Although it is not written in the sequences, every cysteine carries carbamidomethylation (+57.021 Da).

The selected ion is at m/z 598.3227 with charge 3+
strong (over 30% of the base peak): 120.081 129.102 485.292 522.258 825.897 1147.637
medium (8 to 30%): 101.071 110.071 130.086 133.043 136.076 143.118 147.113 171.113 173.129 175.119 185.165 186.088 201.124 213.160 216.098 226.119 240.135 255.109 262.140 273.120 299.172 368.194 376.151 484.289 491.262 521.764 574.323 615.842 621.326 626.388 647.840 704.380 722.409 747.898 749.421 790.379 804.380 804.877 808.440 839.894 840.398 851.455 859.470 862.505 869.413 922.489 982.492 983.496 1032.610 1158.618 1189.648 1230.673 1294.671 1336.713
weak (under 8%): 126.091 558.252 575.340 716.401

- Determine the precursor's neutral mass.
  M = (m/z − 1.00728) × 3 = 1791.946 Da.

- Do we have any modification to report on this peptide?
  Yes, the following: oxidation on M6 and deamidation on N7.

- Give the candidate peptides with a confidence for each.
  1) IGQSIM(ox)N(deam)GIIKVPYDK (prob. 99%)

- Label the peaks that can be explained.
  147.11 -> y1; 262.14 -> y2; 522.26 -> y4; 621.33 -> y5; 749.42 -> y6; 862.51 -> y7; 1032.61 -> y9; 1147.64 -> y10; 574.32 -> y10^2+; 1294.67 -> y11; 647.84 -> y11^2+; 704.38 -> y12^2+; 747.90 -> y13^2+; 171.11 -> b2; 299.17 -> b3; 129.10 -> y1-H2O; 130.09 -> y1-NH3; 1230.67 -> y11-CH4SO; 615.84 -> y11-CH4SO^2+; 368.19 -> b4-H2O; 143.12 -> a2; 255.11 -> int GQS-H2O; 273.12 -> int GQS; 376.15 -> int IM(ox)N(deam); 101.07 -> imm(Q); 136.08 -> imm(Y)

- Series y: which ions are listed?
  y1, y2, y4, y5, y6, y7, y9, y10, y11, y12 and y13.

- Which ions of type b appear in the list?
  b2 and b3.

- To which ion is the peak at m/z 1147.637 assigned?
  m/z: 1147.637 | Ion: y10 | Description: the last 10 residues (NGIIKVPYDK), charge 1+